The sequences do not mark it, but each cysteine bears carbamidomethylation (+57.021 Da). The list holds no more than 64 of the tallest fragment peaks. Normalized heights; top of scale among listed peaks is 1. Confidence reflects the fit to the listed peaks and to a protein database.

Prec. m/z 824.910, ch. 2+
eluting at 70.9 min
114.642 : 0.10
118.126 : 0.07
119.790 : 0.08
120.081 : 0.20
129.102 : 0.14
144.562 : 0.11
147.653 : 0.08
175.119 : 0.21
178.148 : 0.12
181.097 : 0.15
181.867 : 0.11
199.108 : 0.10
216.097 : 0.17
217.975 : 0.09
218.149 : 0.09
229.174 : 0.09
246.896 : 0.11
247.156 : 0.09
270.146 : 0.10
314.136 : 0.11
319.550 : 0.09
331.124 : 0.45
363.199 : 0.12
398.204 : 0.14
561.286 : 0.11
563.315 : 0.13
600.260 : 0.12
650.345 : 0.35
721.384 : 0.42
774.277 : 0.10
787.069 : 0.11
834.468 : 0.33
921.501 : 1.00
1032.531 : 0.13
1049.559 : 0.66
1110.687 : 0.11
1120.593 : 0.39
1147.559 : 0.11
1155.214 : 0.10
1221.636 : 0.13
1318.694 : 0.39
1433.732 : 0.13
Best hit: TNDPTAQSLASSLSTR
Posterior probability: 0.99
Explained intensity: 72%; Cleavages seen: 12 of 15; Protein: von Willebrand factor A domain-containing protein 8 (vwa8, A0A8C4IV58); Measured neutral mass: 1647.805 Da
Peak annotations:
114.642 : 0.10 ?
118.126 : 0.07 ?
119.790 : 0.08 ?
120.081 : 0.20 ?
129.102 : 0.14 ?
144.562 : 0.11 ?
147.653 : 0.08 ?
175.119 : 0.21 y1+
178.148 : 0.12 ?
181.097 : 0.15 internal-PT-H2O
181.867 : 0.11 ?
199.108 : 0.10 internal-PT
216.097 : 0.17 b2+
217.975 : 0.09 ?
218.149 : 0.09 ?
229.174 : 0.09 ?
246.896 : 0.11 ?
247.156 : 0.09 ?
270.146 : 0.10 internal-PTA
314.136 : 0.11 internal-DPT
319.550 : 0.09 ?
331.124 : 0.45 b3+
363.199 : 0.12 y3+
398.204 : 0.14 internal-PTAQ
561.286 : 0.11 ?
563.315 : 0.13 y5+
600.260 : 0.12 b6+
650.345 : 0.35 y6+
721.384 : 0.42 y7+
774.277 : 0.10 ?
787.069 : 0.11 ?
834.468 : 0.33 y8+
921.501 : 1.00 y9+
1032.531 : 0.13 y10-NH3+
1049.559 : 0.66 y10+
1110.687 : 0.11 ?
1120.593 : 0.39 y11+
1147.559 : 0.11 ?
1155.214 : 0.10 ?
1221.636 : 0.13 y12+
1318.694 : 0.39 y13+
1433.732 : 0.13 y14+

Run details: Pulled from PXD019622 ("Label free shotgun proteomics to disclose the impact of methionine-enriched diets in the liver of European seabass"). The sample is from Dicentrarchus labrax. Proteolysis was carried out with trypsin. Spectrometer: Q Exactive.